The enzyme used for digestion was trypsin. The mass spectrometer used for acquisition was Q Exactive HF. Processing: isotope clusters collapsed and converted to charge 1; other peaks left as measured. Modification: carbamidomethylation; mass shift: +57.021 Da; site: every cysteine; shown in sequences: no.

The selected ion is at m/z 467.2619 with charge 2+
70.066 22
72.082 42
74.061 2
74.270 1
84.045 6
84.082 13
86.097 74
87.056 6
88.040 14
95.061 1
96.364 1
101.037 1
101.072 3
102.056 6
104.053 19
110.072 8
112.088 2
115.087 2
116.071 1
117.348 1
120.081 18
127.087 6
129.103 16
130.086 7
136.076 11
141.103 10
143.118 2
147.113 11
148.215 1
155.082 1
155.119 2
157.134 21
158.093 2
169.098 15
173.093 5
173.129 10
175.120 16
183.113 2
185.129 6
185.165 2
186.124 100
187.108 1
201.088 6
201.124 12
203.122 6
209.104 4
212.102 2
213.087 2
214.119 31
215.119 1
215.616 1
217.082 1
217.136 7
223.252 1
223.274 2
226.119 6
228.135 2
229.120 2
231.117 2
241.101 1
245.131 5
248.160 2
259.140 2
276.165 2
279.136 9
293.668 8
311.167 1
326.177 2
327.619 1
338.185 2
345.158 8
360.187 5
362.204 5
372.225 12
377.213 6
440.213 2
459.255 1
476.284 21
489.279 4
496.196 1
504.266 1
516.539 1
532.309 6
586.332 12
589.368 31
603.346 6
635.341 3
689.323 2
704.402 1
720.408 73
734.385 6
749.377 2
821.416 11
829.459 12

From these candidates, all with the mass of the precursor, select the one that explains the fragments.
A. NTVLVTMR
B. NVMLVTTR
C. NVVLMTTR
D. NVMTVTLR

The answer is B. b and y ions with a match: 1 for A, 8 for B, 6 for C and 5 for D.

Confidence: 0.99
Assigned peaks: 175.120 -> y1+ | 276.165 -> y2+ | 377.213 -> y3+ | 476.284 -> y4+ | 589.368 -> y5+ | 720.408 -> y6+ | 214.119 -> b2+ | 345.158 -> b3+ | 158.093 -> y1-NH3+ | 259.140 -> y2-NH3+ | 360.187 -> y3-NH3+ | 459.255 -> y4-NH3+ | 87.056 -> a1+ | 186.124 -> a2+ | 173.129 -> VT-CO internal | 183.113 -> VT-H2O internal | 201.124 -> VT internal | 203.122 -> VM-CO internal | 217.136 -> ML-CO internal | 231.117 -> VM internal | 245.131 -> ML internal | 72.082 -> imm(V) | 74.061 -> imm(T) | 86.097 -> imm(L/I) | 104.053 -> imm(M) | 112.088 -> imm(R-NH3)